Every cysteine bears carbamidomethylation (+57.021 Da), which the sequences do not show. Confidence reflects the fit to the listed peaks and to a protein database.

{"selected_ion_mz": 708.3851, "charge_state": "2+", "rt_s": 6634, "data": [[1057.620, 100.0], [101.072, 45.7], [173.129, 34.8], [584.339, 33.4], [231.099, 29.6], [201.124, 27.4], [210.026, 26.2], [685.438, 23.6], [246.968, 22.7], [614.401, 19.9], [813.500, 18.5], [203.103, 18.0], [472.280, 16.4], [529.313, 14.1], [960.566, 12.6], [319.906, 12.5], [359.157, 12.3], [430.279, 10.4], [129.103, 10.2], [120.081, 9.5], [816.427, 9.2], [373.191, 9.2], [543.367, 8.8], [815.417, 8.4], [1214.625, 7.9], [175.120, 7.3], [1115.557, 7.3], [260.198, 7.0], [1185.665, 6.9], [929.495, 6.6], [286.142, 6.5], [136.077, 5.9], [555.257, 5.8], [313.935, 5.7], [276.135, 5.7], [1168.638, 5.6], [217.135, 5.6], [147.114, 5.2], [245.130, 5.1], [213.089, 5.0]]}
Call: TEQPFQAALAALR (99%)
PTMs: none; Formula: C63H102N18O19; Calculated mass: 1414.7569 Da; Error: -0.9 ppm; Observed mass: 1414.756 Da; Residues the ladder does not order: T1-E2, A10-L12
Explained peaks:
Imm-Q	101.072
Imm-F	120.081
y1	175.120
a2	203.103
b2-H2O	213.089
PF-CO internal	217.135
b2	231.099
PF internal	245.130
FQ internal	276.135
b3	359.157
QPF internal	373.191
y4	430.279
y10++	529.313
y5	543.367
y6	614.401
y7	685.438
y8	813.500
y9	960.566
y10	1057.620

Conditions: Enzymatic digestion was performed using trypsin. Instrument of acquisition: Q Exactive.